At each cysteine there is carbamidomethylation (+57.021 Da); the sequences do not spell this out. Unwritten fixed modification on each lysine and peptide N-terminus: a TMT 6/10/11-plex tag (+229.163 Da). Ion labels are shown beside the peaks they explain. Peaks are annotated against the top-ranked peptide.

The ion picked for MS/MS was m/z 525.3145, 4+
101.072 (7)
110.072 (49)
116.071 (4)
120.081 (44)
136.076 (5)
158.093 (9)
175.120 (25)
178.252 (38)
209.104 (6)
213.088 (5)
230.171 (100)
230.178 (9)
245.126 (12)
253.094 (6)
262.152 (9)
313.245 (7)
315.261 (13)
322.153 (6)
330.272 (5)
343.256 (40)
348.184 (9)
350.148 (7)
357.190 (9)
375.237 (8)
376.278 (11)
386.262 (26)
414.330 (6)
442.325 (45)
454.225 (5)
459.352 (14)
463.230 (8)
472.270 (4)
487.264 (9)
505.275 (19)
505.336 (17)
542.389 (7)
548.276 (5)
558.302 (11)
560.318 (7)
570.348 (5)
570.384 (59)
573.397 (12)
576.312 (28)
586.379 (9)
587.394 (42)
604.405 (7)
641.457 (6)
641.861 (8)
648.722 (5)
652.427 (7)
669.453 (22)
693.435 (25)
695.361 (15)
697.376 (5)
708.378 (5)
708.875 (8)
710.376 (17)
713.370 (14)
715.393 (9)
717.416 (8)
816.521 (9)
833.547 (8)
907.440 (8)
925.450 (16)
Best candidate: unidentified
Measured neutral mass: 2097.229 Da

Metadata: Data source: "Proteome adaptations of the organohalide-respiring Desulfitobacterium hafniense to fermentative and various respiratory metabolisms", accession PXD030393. The sample is from Desulfitobacterium hafniense DCB-2. Sample details: strain: DCB-2; material: cells; extract: OFF-Gel peptide fraction; fraction: 11. The digestion used trypsin. The instrument in this experiment was Orbitrap Fusion Lumos; ions were fragmented by HCD.